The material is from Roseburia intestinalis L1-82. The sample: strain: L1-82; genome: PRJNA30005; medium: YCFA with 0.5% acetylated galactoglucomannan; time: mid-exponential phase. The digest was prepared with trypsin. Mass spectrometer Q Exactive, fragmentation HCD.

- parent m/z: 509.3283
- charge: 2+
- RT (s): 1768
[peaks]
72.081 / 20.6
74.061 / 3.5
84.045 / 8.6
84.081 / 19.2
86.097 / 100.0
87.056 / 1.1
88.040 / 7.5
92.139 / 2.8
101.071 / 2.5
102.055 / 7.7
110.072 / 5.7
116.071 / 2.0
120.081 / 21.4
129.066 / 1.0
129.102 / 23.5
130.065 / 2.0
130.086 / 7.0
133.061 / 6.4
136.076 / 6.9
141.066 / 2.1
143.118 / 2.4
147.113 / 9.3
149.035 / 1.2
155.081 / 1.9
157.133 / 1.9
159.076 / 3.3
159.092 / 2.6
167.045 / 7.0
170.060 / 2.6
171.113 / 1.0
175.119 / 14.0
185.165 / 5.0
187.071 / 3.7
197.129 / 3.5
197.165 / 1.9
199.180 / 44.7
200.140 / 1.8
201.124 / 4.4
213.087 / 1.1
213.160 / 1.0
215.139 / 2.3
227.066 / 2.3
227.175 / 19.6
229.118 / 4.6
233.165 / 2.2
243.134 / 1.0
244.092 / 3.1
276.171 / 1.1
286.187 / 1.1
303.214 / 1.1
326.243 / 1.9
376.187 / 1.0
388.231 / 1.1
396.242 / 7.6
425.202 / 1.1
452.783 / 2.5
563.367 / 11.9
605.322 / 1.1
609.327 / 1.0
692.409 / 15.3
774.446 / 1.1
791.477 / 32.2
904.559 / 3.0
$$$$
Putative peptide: LIVEFLKR
Certainty: 99%
Mods: none
Molecular formula: C49H84N12O11
Mass error: +3.7 ppm
Share of listed intensity explained: 72%
Bond coverage: 6 of 7
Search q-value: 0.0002
Protein match: Cytosol non-specific dipeptidase (pepD_2, A0AAQ2UDT3)
Position in protein: 476-483
Measured neutral mass: 1016.642 Da
Order not shown by the fragments: F5-L6
Matched peaks:
72.081: immonium V
84.045: immonium E-H2O
84.081: immonium K-NH3
86.097: immonium L/I
102.055: immonium E
120.081: immonium F
175.119: y1+
185.165: IV-CO internal
199.180: a2+
201.124: VE-CO internal
213.160: IV internal
227.175: b2+
229.118: VE internal
286.187: y2-NH3+
303.214: y2+
326.243: b3+
376.187: VEF internal
396.242: y6++
452.783: y7++
563.367: y4+
692.409: y5+
774.446: y6-NH3+
791.477: y6+
904.559: y7+